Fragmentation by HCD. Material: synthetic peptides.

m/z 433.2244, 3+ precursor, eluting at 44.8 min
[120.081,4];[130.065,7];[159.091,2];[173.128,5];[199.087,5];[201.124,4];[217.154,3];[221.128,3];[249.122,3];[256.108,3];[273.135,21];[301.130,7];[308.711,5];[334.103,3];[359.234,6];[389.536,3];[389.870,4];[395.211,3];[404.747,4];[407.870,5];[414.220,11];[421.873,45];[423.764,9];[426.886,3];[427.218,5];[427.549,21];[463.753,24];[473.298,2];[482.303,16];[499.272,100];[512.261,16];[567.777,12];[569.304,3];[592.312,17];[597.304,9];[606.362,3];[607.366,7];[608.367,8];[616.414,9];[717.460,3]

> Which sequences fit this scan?
NWAVWRYFR
Confidence: 98%

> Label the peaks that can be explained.
120.08 -> immonium F; 159.09 -> immonium W; 273.14 -> a2; 301.13 -> b2; 395.21 -> y8^3; 414.22 -> y5^2; 427.22 -> precursor-H2O^3; 427.55 -> precursor-NH3^3; 463.75 -> y6^2; 499.27 -> y7^2; 592.31 -> y8^2